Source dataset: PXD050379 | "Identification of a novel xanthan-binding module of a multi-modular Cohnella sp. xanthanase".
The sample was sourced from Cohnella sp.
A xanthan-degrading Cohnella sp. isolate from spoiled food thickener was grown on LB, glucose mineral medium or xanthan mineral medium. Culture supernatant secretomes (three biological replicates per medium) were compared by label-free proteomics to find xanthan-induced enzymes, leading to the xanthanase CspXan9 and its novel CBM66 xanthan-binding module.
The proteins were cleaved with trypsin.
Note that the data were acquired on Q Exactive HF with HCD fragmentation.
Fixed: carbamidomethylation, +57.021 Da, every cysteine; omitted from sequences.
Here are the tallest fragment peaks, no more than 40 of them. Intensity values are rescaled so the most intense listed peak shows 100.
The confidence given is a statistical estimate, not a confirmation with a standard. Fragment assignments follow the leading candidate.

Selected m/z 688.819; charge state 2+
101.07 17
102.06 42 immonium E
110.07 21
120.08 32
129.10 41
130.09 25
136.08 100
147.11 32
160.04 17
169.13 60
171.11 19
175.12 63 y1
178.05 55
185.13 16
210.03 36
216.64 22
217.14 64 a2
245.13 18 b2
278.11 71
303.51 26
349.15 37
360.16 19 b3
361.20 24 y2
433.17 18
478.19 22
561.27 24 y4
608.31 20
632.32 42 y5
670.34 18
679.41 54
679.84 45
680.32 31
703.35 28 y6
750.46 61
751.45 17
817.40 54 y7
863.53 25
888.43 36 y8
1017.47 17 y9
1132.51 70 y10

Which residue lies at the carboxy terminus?
It is arginine (R).

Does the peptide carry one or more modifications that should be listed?
Nope.

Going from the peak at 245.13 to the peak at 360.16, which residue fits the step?
A difference of 115.03 is observed; it matches aspartate (D), residue mass 115.03.

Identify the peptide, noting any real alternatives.
LMDEANAAAEWR
Probability correct: 0.99
Close rivals: none found

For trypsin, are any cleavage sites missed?
No, none.